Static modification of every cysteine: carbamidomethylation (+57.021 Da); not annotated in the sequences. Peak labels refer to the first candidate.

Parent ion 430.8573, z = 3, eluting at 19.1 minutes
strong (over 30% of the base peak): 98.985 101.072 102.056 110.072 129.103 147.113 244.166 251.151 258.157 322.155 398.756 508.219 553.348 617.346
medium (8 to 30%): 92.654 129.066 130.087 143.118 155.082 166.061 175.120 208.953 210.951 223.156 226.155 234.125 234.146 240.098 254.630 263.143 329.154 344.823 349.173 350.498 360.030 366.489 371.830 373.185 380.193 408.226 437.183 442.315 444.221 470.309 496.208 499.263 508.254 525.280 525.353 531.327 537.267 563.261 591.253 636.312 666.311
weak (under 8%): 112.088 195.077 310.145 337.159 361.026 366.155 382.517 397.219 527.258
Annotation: 175.12 is y1 | 322.16 is y2 | 437.18 is y3 | 508.22 is y4 | 251.15 is b2 | 380.19 is b3 | 508.25 is b4 | 254.63 is b4++ | 636.31 is b5 | 258.16 is y2-CH4SO | 373.19 is y3-CH4SO | 444.22 is y4-CH4SO | 591.25 is y5-CH4SO | 310.15 is b5-NH3++ | 223.16 is a2 | 101.07 is Imm-Q | 102.06 is Imm-E | 110.07 is Imm-H | 112.09 is Imm-R-NH3
Peptide: LHEQQM[Oxidation]ADM[Oxidation]R
How sure: confident
Runners-up: n/a
Molecular formula: C50H83N17O19S2 | Calculated mass: 1289.5493 Da | Mass error: +0.6 ppm | Explained intensity: 39% | Bond coverage: 8 of 9 | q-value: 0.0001 | Protein: Myosin-9 (MYH9, A0A671YDP7) | Protein's organism: Sparus aurata | Observed mass: 1289.550 Da | Order not shown by the fragments: L1-H2

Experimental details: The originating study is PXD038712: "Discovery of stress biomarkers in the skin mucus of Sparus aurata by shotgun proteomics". The sample derives from Sparus aurata. Sample details: material: skin mucus; treatment: hypoxia. Digestion enzyme: trypsin. Spectrometer: Q Exactive.